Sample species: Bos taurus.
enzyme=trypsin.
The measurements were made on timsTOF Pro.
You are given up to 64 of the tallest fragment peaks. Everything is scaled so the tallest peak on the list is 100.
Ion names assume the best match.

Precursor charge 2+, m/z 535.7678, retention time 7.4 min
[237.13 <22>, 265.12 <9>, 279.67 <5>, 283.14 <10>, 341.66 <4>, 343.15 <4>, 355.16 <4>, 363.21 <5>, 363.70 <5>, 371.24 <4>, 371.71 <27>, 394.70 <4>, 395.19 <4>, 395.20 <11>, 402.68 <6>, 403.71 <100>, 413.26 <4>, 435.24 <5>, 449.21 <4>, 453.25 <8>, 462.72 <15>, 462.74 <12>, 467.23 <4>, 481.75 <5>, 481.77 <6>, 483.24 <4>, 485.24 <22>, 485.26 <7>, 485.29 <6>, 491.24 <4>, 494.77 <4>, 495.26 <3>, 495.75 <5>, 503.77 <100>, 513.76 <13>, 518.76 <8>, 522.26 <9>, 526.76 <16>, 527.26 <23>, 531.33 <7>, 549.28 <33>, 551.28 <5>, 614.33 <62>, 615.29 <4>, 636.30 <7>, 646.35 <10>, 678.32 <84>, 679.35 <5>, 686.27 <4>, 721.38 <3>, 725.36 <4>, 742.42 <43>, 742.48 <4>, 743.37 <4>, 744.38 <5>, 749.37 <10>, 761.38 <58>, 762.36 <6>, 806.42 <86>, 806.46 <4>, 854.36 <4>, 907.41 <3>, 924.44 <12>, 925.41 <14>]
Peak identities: y(3) +IM(ox)R 435.24, y(4) +N 549.28, y(5) +E 678.32, y(6) +K 806.42, y(6)++ 403.71, y(7)++ +Y 485.24, b(2) +TY 265.12, b(4) +KE 522.26, b(5) +N 636.30, b(6) +I 749.37, y(3)-CH4SO 371.24, y(4)-CH4SO 485.29, y(5)-CH4SO 614.33, y(6)-CH4SO 742.42, y(6)-CH4SO++ 371.71, y(6)-H2O++ 394.70, y(6)-NH3++ 395.20, y(7)-CH4SO++ 453.25, a(2) 237.13, p-CH4SO++ 503.77, p-H2O++ 526.76, p-NH3++ 527.26
Rank 1: TYKENIM(ox)R
Est. probability: 99%
Modified residues: oxidation on M7
Molecular formula: C45H75N13O15S
Calculated mass: 1069.5226 Da
Share of listed intensity explained: 70%
Bond coverage: 6 of 7
Precursor neutral mass: 1069.521 Da
Residues whose order the peaks leave open: M7-R8